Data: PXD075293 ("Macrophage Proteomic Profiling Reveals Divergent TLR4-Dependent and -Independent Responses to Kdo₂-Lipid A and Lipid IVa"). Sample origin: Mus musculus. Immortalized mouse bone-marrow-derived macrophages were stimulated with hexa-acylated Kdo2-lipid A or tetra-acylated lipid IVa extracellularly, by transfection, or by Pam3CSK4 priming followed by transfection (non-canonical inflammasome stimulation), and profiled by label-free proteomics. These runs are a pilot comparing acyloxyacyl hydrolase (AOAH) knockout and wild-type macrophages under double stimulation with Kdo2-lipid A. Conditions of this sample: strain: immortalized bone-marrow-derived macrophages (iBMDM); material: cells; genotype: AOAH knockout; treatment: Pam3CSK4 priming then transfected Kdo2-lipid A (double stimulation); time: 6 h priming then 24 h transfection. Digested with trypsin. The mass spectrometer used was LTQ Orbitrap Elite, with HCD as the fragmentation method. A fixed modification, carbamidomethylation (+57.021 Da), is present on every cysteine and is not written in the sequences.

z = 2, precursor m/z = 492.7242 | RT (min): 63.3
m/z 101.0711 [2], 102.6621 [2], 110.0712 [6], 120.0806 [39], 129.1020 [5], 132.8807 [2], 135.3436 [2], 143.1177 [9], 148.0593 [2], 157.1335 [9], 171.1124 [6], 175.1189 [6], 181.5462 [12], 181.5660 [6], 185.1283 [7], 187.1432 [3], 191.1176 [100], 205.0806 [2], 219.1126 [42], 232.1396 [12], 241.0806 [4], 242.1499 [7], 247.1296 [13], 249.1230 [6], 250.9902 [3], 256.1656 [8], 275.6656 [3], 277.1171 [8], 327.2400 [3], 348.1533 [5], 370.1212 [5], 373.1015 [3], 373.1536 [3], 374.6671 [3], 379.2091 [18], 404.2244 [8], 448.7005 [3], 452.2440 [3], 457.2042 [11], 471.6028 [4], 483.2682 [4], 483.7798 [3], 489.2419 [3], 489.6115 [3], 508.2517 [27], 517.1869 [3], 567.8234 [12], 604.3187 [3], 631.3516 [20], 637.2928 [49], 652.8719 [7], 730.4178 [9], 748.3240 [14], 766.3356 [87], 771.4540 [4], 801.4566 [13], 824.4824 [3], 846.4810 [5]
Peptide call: AFEEEFGR
Chance of being right: 99%
Next best: none close
Mods: none
Chemical formula: C44H61N11O15
Theoretical neutral mass: 983.4349 Da
Mass error: -1.0 ppm
Matched intensity: 64%
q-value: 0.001
Protein match: Eukaryotic translation initiation factor 3 subunit I (Eif3i, Q9QZD9)
Location: 273-280
Precursor neutral mass: 983.434 Da
Peptide ends: one end was not made by the enzyme
Order not shown by the fragments: none
Matched peaks:
m/z 101.0711 [2] (?), 102.6621 [2] (?), 110.0712 [6] (?), 120.0806 [39] (immonium F), 129.1020 [5] (?), 132.8807 [2] (?), 135.3436 [2] (?), 143.1177 [9] (?), 148.0593 [2] (?), 157.1335 [9] (?), 171.1124 [6] (?), 175.1189 [6] (y1), 181.5462 [12] (?), 181.5660 [6] (?), 185.1283 [7] (?), 187.1432 [3] (?), 191.1176 [100] (a2), 205.0806 [2] (?), 219.1126 [42] (b2), 232.1396 [12] (y2), 241.0806 [4] (?), 242.1499 [7] (?), 247.1296 [13] (?), 249.1230 [6] (internal-FE-CO), 250.9902 [3] (?), 256.1656 [8] (?), 275.6656 [3] (?), 277.1171 [8] (internal-FE), 327.2400 [3] (?), 348.1533 [5] (b3), 370.1212 [5] (?), 373.1015 [3] (?), 373.1536 [3] (?), 374.6671 [3] (y6-H2O(2+)), 379.2091 [18] (y3), 404.2244 [8] (?), 448.7005 [3] (?), 452.2440 [3] (?), 457.2042 [11] (y7(2+)), 471.6028 [4] (?), 483.2682 [4] (?), 483.7798 [3] (?), 489.2419 [3] (?), 489.6115 [3] (?), 508.2517 [27] (y4), 517.1869 [3] (?), 567.8234 [12] (?), 604.3187 [3] (?), 631.3516 [20] (?), 637.2928 [49] (y5), 652.8719 [7] (?), 730.4178 [9] (?), 748.3240 [14] (y6-H2O), 766.3356 [87] (y6), 771.4540 [4] (?), 801.4566 [13] (?), 824.4824 [3] (?), 846.4810 [5] (?)